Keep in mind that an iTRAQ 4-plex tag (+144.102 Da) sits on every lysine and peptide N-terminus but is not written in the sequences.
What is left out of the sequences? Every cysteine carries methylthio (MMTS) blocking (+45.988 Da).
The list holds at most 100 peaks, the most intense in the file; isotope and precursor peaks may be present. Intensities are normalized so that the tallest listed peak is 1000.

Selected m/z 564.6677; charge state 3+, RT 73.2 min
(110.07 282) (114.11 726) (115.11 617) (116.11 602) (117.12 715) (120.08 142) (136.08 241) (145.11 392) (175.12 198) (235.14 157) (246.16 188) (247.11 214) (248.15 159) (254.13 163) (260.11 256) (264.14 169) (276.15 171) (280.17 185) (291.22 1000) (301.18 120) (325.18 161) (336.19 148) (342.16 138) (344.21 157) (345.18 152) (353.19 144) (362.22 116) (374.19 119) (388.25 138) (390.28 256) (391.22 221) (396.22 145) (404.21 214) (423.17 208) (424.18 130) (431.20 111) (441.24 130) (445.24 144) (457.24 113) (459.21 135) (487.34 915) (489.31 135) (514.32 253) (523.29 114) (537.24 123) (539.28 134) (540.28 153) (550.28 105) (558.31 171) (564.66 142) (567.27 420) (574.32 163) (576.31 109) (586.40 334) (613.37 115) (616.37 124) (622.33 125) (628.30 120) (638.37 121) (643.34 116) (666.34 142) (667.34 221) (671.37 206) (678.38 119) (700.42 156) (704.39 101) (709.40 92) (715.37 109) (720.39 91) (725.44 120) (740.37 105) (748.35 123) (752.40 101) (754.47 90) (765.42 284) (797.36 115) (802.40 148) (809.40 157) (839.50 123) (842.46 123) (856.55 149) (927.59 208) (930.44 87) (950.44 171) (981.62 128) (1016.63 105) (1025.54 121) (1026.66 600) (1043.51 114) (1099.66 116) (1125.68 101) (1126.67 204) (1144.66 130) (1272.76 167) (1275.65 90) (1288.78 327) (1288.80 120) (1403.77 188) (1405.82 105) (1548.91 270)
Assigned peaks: 291.22 is y1 | 390.28 is y2 | 487.34 is y3 | 586.40 is y4 | 856.55 is y6 | 927.59 is y7 | 1026.66 is y8 | 1288.78 is y10 | 276.15 is b1 | 404.21 is b2 | 567.27 is b3 | 666.34 is b4 | 765.42 is b5 | 700.42 is y11-17^2 | 643.34 is b10-17^2 | 248.15 is a1 | 539.28 is a3 | 145.11 is tag ion | 114.11 is tag reporter | 115.11 is tag reporter | 116.11 is tag reporter | 117.12 is tag reporter
First choice: MQYVVANRVPVK
Assignment confidence: 0.99
Modified residues: only the fixed ones
Molecular formula: C71[13C]6H130N20[15N]2O18S
Theoretical neutral mass: 1690.9796 Da
Mass error: +1.0 ppm
Bonds covered: 10 of 11
Precursor neutral mass: 1690.981 Da
Order not fixed by the main ion series: N7-R8

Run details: The origin of the sample is Acidithiobacillus ferrooxidans ATCC 53993. The sample: strain: ATCC 53993; material: cells; itraq mix: control (114), adapted to 100 mM CdSO4 (115), 60 min shock in 75 mM CdSO4 (116). The protein sample was treated with trypsin for digestion. The instrument used was TripleTOF 5600.